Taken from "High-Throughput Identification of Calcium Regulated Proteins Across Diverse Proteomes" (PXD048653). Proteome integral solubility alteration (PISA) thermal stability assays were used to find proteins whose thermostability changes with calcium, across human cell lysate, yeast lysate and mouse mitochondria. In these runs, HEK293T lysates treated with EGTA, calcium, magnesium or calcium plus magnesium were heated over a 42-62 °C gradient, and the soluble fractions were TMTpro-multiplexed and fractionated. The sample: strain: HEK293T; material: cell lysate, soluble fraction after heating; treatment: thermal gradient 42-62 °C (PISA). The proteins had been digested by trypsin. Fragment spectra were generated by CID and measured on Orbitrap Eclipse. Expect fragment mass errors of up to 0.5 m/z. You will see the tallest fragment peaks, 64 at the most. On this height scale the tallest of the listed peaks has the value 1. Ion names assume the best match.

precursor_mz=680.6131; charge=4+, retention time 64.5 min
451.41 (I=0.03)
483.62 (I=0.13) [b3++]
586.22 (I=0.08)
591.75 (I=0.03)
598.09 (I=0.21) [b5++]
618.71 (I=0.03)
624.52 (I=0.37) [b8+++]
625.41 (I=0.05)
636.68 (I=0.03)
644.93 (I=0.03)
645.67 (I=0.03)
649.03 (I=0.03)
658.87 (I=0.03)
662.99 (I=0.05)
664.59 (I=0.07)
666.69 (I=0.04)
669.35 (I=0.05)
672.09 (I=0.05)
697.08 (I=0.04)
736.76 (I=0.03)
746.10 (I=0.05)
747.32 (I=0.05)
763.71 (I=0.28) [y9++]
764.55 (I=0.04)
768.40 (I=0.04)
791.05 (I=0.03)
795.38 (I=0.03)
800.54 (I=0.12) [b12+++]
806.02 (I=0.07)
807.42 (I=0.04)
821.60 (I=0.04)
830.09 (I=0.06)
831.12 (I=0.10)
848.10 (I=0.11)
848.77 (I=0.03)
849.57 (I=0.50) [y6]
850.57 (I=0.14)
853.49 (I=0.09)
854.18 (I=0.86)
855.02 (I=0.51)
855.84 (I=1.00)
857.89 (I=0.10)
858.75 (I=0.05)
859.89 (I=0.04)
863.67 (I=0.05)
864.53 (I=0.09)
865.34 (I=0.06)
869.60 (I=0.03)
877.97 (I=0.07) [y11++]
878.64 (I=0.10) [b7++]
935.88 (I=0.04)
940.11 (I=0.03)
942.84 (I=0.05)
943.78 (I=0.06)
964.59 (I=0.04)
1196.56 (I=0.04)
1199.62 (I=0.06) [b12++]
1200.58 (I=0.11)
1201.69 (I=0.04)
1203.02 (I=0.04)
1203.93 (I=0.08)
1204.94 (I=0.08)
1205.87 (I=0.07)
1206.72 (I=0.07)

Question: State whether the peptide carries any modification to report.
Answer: Yes, modified as follows: a TMTpro tag on the N-terminus, a TMTpro tag on K2, a TMTpro tag on K6 and carbamidomethylation on C10.

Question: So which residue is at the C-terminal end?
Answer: Arginine [R].

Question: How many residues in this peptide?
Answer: It has 14 residues.

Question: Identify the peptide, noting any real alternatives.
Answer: [TMTpro]-IK[TMTpro]DNDK[TMTpro]EDGC[Carbamidomethyl]FYFR
Reliability: good, 95%
Competing matches: none